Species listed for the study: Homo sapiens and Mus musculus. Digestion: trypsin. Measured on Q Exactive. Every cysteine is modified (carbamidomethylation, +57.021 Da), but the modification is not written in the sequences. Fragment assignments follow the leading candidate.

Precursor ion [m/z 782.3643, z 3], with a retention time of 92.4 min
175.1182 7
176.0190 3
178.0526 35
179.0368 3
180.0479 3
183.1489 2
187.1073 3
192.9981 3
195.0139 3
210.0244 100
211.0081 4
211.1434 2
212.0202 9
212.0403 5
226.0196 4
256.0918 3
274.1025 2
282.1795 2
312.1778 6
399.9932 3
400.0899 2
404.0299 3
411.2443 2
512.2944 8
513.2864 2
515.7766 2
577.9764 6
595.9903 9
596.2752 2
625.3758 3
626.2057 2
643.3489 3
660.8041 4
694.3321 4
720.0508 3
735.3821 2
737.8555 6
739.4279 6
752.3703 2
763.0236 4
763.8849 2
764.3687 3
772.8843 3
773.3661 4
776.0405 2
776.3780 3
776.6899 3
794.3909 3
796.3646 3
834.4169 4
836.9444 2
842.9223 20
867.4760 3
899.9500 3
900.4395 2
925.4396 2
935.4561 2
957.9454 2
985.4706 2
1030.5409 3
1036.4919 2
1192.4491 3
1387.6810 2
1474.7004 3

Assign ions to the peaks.
175.1182 [y1 +R]; 312.1778 [y2 +H]; 411.2443 [y3 +V]; 512.2944 [y4 +T]; 625.3758 [y5 +I]; 739.4279 [y6 +N]; 867.4760 [y7 +Q]; 1030.5409 [y8 +Y]; 515.7766 [y8++]; 1387.6810 [y12]; 694.3321 [y12++]; 1474.7004 [y13 +S]; 737.8555 [y13++]; 794.3909 [y14++ +L]; 842.9223 [y15++ +P]; 899.9500 [y16++ +N]; 1036.4919 [y19++ +GTD]; 274.1025 [b3 +GTD]; 834.4169 [y15-NH3++]; 256.0918 [b3-H2O]; 776.6899 [p-NH3+++]

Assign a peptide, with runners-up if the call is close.
GTDGTDNPLSGGDQYQNITVHR
P(correct): 99%

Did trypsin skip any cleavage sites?
The peptide contains none.

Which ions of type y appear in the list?
y1, y2, y3, y4, y5, y6, y7, y8, y12, y13, y14, y15, y16 and y19.

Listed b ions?
b3.

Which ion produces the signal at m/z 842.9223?
It is y15++ at m/z 842.9223: the last 15 residues (PLSGGDQYQNITVHR), charge 2+.